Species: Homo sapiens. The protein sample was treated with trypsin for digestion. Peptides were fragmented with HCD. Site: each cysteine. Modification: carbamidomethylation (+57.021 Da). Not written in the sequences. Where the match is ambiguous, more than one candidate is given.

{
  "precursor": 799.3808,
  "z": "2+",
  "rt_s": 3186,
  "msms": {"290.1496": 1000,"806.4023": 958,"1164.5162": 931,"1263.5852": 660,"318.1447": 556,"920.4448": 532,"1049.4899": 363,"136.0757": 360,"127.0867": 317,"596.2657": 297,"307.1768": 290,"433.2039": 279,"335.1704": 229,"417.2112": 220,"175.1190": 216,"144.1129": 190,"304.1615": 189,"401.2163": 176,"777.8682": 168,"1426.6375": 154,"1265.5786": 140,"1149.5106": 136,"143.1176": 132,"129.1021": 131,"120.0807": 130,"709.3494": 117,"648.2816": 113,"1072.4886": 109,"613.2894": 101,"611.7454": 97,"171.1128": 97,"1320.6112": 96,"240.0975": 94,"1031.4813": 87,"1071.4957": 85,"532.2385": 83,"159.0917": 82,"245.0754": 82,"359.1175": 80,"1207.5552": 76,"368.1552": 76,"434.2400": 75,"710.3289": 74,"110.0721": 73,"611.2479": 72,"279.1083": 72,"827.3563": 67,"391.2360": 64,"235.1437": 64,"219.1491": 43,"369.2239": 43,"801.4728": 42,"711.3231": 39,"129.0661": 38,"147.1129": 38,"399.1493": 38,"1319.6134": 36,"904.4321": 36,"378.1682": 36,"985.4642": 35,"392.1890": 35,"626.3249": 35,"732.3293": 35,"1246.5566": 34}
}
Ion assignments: 136.08 is immonium Y, 144.11 is a(1), 175.12 is y(1), 245.08 is DE internal, 304.16 is y(2), 307.18 is a(2), 318.14 is b(2)-NH3, 335.17 is b(2), 359.12 is DEN internal, 378.17 is YVD internal, 417.21 is b(3)-NH3, 433.20 is y(3), 434.24 is b(3), 532.24 is b(4)-NH3, 596.27 is y(4), 709.35 is y(5), 806.40 is y(6), 920.44 is y(7), 985.46 is b(8)-NH3, 1031.48 is y(8)-H2O, 1049.49 is y(8), 1164.52 is y(9), 1246.56 is y(10)-NH3, 1263.59 is y(10), 1426.64 is y(11)
Peptide candidates:
* (+43.01)-KYVDENPLYEER, confident, 99%
PTMs: carbamylation on the N-terminus; Formula: C70H104N18O25; Error: +3.2 ppm; Explained intensity: 62%; Backbone bonds with an ion: 11 of 11; Source protein: Zinc finger protein 318 (ZNF318, Q5VUA4); Observed mass: 1596.747 Da; Order not fixed by the main ion series: none